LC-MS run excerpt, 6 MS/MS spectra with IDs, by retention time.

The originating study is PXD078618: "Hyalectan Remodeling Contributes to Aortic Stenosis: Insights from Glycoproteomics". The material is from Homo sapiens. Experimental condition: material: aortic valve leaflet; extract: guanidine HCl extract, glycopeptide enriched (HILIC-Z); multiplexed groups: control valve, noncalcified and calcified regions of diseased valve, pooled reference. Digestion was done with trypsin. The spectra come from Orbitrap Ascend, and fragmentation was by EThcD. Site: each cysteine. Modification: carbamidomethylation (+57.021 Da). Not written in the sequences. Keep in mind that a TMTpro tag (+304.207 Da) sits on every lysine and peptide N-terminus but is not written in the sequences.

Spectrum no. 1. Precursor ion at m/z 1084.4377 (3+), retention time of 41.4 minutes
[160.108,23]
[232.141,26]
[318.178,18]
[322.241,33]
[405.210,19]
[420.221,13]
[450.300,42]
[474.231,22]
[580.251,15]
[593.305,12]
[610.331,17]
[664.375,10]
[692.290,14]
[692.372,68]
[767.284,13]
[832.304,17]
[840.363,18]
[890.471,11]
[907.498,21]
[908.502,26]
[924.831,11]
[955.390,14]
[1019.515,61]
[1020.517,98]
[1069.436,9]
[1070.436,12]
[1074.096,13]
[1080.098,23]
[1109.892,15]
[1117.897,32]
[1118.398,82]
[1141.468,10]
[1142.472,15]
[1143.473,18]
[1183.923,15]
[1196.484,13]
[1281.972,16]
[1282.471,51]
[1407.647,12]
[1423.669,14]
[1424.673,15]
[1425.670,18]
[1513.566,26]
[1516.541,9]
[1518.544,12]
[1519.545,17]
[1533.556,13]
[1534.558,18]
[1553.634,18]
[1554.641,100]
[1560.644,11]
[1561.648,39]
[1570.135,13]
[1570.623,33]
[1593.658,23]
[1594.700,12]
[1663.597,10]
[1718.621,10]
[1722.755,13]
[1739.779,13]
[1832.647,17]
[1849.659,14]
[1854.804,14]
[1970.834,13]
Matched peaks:
m/z 692.372: b3
m/z 1019.515: b6
m/z 450.300: c1
m/z 232.141: y2
m/z 907.498: c5
m/z 405.210: z4+H
m/z 840.363: z7+H
m/z 318.178: z3+H
m/z 610.331: c2
m/z 580.251: y5
m/z 692.290: z6
m/z 955.390: z8+H
m/z 420.221: y4
m/z 1070.436: z9+H isotope
m/z 593.305: b2
m/z 890.471: b5
m/z 1141.468: y10
m/z 664.375: a3
m/z 1069.436: z9+H
m/z 1516.541: z13+H
ID: QCVPTEPCEDAEDDCGNDFQCSTGR
Estimated confidence: 0.90

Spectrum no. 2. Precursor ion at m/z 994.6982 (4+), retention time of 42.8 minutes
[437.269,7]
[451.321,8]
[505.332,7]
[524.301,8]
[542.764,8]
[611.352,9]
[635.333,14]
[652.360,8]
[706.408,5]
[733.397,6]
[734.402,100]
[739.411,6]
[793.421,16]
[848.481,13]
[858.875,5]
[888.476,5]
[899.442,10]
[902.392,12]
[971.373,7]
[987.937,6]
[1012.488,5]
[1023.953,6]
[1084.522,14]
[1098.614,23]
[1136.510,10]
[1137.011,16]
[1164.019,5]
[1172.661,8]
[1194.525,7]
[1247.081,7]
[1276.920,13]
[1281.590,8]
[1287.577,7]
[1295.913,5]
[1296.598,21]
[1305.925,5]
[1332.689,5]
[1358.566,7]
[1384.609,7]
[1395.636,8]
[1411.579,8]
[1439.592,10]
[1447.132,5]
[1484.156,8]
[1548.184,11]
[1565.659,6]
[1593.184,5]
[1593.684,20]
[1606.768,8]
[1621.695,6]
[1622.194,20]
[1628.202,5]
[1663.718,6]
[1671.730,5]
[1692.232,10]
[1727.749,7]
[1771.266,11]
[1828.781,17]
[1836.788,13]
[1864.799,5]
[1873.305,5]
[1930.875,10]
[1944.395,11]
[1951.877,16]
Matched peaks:
m/z 734.402: b4
m/z 1098.614: b8
m/z 1622.194: y27++ isotope
m/z 1137.011: y18++ isotope
m/z 1084.522: y6
m/z 635.333: b3
m/z 848.481: c5
m/z 902.392: y13++
m/z 1439.592: y23++
m/z 899.442: y4
m/z 1136.510: y18++
m/z 611.352: y2
m/z 542.764: y6++
m/z 1172.661: c9
m/z 524.301: c2
m/z 451.321: y1
m/z 1606.768: c12
m/z 652.360: c3
m/z 437.269: c1
m/z 1023.953: y16++
m/z 1621.695: y27++
m/z 739.411: y3
m/z 888.476: b6
m/z 858.875: y12++
m/z 1012.488: z5+H
m/z 1332.689: c10
m/z 706.408: a4
ID: DSQVPGPIGCNCDPQGSVSSQCDAAGQCQCK
Estimated confidence: 0.99

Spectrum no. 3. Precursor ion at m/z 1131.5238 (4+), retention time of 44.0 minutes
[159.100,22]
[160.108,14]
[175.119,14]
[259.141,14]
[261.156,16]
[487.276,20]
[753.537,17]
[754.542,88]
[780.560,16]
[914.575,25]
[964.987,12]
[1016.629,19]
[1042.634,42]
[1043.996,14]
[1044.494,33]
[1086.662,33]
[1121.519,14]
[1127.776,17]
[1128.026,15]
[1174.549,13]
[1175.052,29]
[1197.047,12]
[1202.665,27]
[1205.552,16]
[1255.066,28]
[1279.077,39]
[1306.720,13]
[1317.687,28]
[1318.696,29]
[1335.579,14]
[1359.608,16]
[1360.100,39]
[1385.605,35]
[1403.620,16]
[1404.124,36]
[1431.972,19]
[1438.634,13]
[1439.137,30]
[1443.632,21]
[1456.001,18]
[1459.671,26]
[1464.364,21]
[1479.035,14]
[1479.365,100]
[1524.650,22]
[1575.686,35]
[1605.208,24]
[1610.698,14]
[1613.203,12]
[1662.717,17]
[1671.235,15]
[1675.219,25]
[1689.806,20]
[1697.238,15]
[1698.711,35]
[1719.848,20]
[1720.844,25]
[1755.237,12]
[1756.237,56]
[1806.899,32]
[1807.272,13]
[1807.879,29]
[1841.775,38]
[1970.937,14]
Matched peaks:
m/z 754.542: c1
m/z 1042.634: c3
m/z 1360.100: z19++ isotope
m/z 1318.696: c5 isotope
m/z 1175.052: c13++ isotope
m/z 1317.687: c5
m/z 1202.665: c4
m/z 914.575: c2
m/z 1720.844: c8 isotope
m/z 159.100: z1
m/z 1719.848: c8
m/z 487.276: z4
m/z 1016.629: z6
m/z 1456.001: c27+++
m/z 261.156: z2+H
m/z 1359.608: z19++
m/z 175.119: y1
m/z 259.141: y2-NH3
m/z 1174.549: c13++
m/z 1306.720: z8+H
ID: KCQCDELCSYYQSCCTDYTAECKPQVTR
Estimated confidence: 0.90

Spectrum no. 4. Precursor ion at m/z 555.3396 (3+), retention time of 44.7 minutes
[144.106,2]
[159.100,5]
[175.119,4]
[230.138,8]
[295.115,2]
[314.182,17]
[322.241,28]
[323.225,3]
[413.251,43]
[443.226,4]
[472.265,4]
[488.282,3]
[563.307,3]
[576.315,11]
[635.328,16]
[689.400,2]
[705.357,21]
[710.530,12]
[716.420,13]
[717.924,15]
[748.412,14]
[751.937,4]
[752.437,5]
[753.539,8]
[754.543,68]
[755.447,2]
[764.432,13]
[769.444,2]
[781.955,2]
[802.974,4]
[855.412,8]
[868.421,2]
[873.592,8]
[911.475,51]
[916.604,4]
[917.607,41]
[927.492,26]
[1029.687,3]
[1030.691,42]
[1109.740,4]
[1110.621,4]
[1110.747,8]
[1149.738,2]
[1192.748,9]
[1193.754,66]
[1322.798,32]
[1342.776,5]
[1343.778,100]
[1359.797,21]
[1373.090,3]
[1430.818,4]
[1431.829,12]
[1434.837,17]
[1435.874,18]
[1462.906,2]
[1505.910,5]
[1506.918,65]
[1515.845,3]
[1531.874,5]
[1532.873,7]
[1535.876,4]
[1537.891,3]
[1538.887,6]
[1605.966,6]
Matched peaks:
m/z 754.543: c1
m/z 1193.754: c4
m/z 1506.918: c7
m/z 911.475: z7
m/z 1030.691: c3
m/z 917.607: c2
m/z 1322.798: c5
m/z 927.492: y7
m/z 1435.874: c6
m/z 635.328: z5
m/z 748.412: z6
m/z 764.432: y6
m/z 1192.748: c4-H
m/z 230.138: z2
m/z 159.100: z1
m/z 1505.910: c7-H
m/z 175.119: y1
m/z 472.265: z4
m/z 916.604: c2-H
m/z 488.282: y4
m/z 1029.687: c3-H
ID: KYLYEIAR
Estimated confidence: 0.99

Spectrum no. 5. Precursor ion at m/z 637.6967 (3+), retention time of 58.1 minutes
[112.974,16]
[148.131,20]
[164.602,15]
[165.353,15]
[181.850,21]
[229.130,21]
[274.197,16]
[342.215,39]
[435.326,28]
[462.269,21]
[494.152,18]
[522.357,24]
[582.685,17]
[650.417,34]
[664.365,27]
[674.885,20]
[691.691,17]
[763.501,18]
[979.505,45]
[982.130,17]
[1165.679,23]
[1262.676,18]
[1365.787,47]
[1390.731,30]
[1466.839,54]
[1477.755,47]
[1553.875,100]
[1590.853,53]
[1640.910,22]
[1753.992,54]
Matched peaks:
m/z 1553.875: c12
m/z 1753.992: c14
m/z 1466.839: c11
m/z 1477.755: z14
m/z 1365.787: c10
m/z 979.505: y9
m/z 650.417: c3
m/z 1390.731: z13
m/z 435.326: c1
m/z 664.365: y6
m/z 522.357: c2
m/z 1165.679: c8
m/z 1640.910: c13
m/z 462.269: y4
m/z 763.501: c4
m/z 1262.676: z12
ID: LSQLSVTDVTTSSLR
Estimated confidence: 0.99

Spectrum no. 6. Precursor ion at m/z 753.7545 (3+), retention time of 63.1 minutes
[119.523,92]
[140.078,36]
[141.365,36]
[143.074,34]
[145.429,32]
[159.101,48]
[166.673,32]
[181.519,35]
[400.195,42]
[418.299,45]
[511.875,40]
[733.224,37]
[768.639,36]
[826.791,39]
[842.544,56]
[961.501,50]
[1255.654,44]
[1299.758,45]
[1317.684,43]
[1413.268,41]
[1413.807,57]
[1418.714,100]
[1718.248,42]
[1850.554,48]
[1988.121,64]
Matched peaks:
m/z 1418.714: z12
m/z 1988.121: c15
m/z 1413.807: c10
m/z 842.544: c5
m/z 961.501: z8
m/z 159.101: z1
m/z 418.299: b1
m/z 1299.758: c9
ID: IPPVNTNLENLYLQGNR
Estimated confidence: 0.90